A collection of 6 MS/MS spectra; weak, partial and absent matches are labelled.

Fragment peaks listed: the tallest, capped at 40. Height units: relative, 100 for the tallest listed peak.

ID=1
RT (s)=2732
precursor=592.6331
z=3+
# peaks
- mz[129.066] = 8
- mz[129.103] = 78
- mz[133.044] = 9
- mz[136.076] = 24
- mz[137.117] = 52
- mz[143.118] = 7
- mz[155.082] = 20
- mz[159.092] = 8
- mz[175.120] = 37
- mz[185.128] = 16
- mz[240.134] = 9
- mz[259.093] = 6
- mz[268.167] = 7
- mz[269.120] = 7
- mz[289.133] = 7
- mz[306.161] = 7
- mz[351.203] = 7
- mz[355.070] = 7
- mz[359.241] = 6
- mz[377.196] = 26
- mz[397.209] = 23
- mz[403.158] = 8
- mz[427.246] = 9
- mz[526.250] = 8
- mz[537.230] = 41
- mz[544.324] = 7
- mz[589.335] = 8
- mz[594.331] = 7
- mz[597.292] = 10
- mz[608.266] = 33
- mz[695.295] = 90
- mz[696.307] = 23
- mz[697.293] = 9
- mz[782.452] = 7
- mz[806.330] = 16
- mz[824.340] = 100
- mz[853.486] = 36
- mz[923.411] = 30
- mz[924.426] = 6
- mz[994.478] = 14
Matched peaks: y1 +R = 175.12, y2 +M = 306.16, y3 +A = 377.20, y4 +C(+57.02) = 537.23, y4^2 = 269.12, y5 +A = 608.27, y6 +S = 695.30, y7 +E = 824.34, y8 +V = 923.41, b2^2 +KK = 129.10, b7 = 782.45, b8 +A = 853.49, b8^2 = 427.25, y2-NH3 = 289.13, y7-H2O = 806.33, int(PG) = 155.08, int(EE) = 259.09, int(PGL) = 268.17, int(PGLE) = 397.21, int(PGLEE) = 526.25, int(PGLEEA) = 597.29, immonium C(cam) = 133.04
Peptide call: KKPGLEEAVESAC(+57.02)AMR (secure)
Chemical formula: C73H126N22O25S2
Explained intensity: 73%
From protein: Isoleucine--tRNA ligase, mitochondrial (IARS2, Q9NSE4)
Location: 871-886
Species: Homo sapiens
Neutral mass: 1774.877 Da
Residues the ladder does not order: P3-E7

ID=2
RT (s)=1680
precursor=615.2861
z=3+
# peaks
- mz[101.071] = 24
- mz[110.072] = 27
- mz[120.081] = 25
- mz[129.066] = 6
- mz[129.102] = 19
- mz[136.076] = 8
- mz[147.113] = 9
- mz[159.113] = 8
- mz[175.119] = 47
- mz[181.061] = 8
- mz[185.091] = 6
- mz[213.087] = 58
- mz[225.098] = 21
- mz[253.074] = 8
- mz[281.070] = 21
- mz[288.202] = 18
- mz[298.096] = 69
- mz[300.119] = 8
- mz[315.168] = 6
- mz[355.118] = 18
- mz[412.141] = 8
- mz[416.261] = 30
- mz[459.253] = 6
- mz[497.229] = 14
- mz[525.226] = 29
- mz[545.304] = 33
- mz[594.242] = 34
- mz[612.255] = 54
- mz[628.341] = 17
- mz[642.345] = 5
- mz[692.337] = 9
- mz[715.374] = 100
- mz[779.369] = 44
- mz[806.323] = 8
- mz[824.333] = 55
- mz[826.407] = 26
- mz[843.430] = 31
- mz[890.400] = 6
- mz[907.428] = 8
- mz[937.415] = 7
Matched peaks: y1 +R = 175.12, y2 +I = 288.20, y3 +Q = 416.26, y4 +E = 545.30, y5 +M(+15.99) = 692.34, y6 +S = 779.37, y7 +Q = 907.43, b2 +C(+57.02)H = 298.10, b3 +G = 355.12, b4 +G = 412.14, b5 +L = 525.23, b6 +S = 612.26, b8 +PD = 824.33, b9 +L = 937.42, y5-CH4SO = 628.34, y6-CH4SO = 715.37, y7-CH4SO = 843.43, y7-NH3 = 890.40, b6-H2O = 594.24, b8-H2O = 806.32, a5 = 497.23, int(SP) = 185.09, int(PD) = 213.09, int(SPD) = 300.12, int(GGLS) = 315.17, immonium Q = 101.07, immonium H = 110.07
Peptide call: C(+57.02)HGGLSPDLQSM(+15.99)EQIR (secure)
Chemical formula: C74H122N24O27S2
Explained intensity: 82%
Neutral mass: 1842.836 Da
Residues the ladder does not order: C1-H2, P7-D8

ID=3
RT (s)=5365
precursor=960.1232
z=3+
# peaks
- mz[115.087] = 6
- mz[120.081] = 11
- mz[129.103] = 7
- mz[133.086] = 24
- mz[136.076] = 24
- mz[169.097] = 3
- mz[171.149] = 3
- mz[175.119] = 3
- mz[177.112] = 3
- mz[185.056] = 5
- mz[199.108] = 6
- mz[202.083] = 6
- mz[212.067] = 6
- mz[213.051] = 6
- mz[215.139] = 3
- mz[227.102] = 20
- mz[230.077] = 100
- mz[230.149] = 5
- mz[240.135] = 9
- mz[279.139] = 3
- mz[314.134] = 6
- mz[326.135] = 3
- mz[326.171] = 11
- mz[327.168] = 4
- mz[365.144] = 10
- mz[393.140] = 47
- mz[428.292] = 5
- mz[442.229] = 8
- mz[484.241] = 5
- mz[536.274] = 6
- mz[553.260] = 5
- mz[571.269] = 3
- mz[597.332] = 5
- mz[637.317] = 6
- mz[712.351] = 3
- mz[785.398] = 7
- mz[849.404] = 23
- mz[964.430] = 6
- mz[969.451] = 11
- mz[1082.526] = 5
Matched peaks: y2 +M(+15.99)L = 279.14, y4 +KE = 536.27, y5 +T = 637.32, y7 +PD = 849.40, y8 +D = 964.43, b2 +DN = 230.08, b3 +Y = 393.14, y2-CH4SO = 215.14, b2-H2O = 212.07, b2-NH3 = 213.05, a2 = 202.08, a3 = 365.14, int(PE-CO) = 199.11, int(PE) = 227.10, int(TK) = 230.15, int(PDT) = 314.13, int(VPE) = 326.17, int(PDTK) = 442.23, int(PEVSA) = 484.24, int(PDTKE) = 571.27, immonium Y = 136.08
Peptide call: DNYVPEVSALDQEIIEVDPDTKEM(+15.99)L (probable)
Chemical formula: C124H196N28O48S
Explained intensity: 72%
From protein: Small ribosomal subunit protein eS17 (RPS17, P08708)
Location: 82-106
Species: Homo sapiens
Neutral mass: 2877.348 Da
Residues the ladder does not order: D1-N2, V4-V17, P19-D20, K22-E23, M24-L25

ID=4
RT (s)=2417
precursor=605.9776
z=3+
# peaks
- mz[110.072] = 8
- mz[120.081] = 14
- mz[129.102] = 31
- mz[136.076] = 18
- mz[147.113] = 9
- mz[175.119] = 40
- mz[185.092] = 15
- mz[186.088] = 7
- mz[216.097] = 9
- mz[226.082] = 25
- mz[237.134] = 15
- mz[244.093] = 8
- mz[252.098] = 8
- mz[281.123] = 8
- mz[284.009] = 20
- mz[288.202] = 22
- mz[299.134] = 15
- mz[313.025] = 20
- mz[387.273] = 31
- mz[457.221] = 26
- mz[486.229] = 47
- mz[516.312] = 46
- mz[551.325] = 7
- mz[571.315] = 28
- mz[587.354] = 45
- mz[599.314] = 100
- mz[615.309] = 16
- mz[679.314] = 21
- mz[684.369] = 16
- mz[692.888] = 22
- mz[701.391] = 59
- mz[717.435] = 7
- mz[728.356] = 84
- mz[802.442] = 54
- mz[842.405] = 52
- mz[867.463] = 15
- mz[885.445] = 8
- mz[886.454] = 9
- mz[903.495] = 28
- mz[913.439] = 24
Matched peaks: y1 +R = 175.12, y2 +L = 288.20, y3 +V = 387.27, y4 +E = 516.31, y5 +A = 587.35, y6 +N = 701.39, y7 +T = 802.44, y8 +T = 903.50, b4 = 486.23, b5 +I = 599.31, b6 +E = 728.36, b7 +N = 842.41, b8 +A = 913.44, b8^2 = 457.22, y6-NH3 = 684.37, y8-NH3 = 886.45, a5 = 571.32, a8 = 885.45, int(NA) = 186.09, int(TN) = 216.10, int(EN-H2O) = 226.08, int(EN) = 244.09
Peptide call: Q(+0.98)REAIENATTNAEVLR (secure)
Chemical formula: C74H126N24O29
Explained intensity: 74%
From protein: Charged multivesicular body protein 4a (CHMP4A, Q9BY43)
Location: 89-104
Species: Homo sapiens
Neutral mass: 1814.911 Da
Residues the ladder does not order: Q1-A4

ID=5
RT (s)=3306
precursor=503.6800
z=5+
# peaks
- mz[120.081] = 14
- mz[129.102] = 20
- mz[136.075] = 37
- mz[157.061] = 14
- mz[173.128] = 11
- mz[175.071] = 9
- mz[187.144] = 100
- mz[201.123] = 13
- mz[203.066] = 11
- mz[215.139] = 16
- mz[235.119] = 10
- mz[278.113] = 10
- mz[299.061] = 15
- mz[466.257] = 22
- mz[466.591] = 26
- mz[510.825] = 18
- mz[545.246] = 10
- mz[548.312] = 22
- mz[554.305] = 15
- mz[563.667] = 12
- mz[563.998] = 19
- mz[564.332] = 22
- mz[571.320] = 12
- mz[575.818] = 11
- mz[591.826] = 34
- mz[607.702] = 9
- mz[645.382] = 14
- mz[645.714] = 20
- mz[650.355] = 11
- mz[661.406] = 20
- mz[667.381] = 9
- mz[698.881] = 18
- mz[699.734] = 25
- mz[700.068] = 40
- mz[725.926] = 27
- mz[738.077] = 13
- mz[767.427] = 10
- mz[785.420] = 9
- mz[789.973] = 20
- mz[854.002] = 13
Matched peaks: y9^2 = 510.83, y12^2 +STL = 661.41, y13^2 +E = 725.93, y14^2 +K = 789.97, y15^2 +Q = 854.00, y17^3 +N(+0.98)I = 645.71, y18^3 +Y = 700.07, b2 +TL = 215.14, a2 = 187.14, int(LS-CO) = 173.13, int(SD-CO) = 175.07, int(LS) = 201.12, int(SD) = 203.07, immonium Y = 136.08
Peptide call: TLSDYN(+0.98)IQKESTLHLVLRLRGG (uncertain); or TLSDYNIQKESTLHLVLRLRGG with an M+1 precursor (uncertain)
The extra dalton could be deamidation or an isotope peak.
Neutral mass: 2513.364 Da

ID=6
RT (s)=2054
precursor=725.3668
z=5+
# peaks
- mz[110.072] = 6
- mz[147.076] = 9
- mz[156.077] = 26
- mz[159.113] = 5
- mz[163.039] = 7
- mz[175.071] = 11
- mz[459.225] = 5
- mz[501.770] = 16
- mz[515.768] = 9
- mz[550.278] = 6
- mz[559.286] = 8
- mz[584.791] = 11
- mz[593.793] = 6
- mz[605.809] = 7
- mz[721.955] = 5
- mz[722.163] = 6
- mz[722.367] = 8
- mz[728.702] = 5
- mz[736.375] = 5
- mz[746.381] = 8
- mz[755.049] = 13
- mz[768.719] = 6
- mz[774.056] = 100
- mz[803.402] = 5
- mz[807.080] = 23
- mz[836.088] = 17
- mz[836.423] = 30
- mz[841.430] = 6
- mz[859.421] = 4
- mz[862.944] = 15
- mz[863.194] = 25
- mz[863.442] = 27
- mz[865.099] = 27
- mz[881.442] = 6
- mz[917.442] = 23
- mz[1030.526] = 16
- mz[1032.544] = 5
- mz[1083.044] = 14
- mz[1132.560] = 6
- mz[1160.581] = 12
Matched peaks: y1 +H = 156.08, y21^3 = 755.05, y22^2 +G = 1160.58, y22^3 = 774.06, y23^3 +V = 807.08, y24^3 +S = 836.09, y25^3 +S = 865.10, b2 +SS = 175.07, b8 = 746.38, b9 +G = 803.40, b11 +GG = 917.44, b11^2 = 459.23, b12 +L = 1030.53, b12^2 = 515.77, b13^2 +S = 559.29, b13-H2O^2 = 550.28, b14-H2O^2 = 593.79, a2 = 147.08, precursor-NH3^5 = 721.96, immonium H = 110.07, precursor-NH3^5 M+1 = 722.16, precursor-NH3^5 M+2 = 722.37, y24^3 M+1 = 836.42
Peptide call: SSSSGRAIGGGLSSVGGGSSTIKYTTTSSSSRKSYKH (probable)
Chemical formula: C149H248N48O57
Explained intensity: 69%
Neutral mass: 3621.798 Da
Residues the ladder does not order: S3-I8, G17-K36

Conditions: In terms of species, the sample is from Homo sapiens. MS/MS fragmentation: HCD.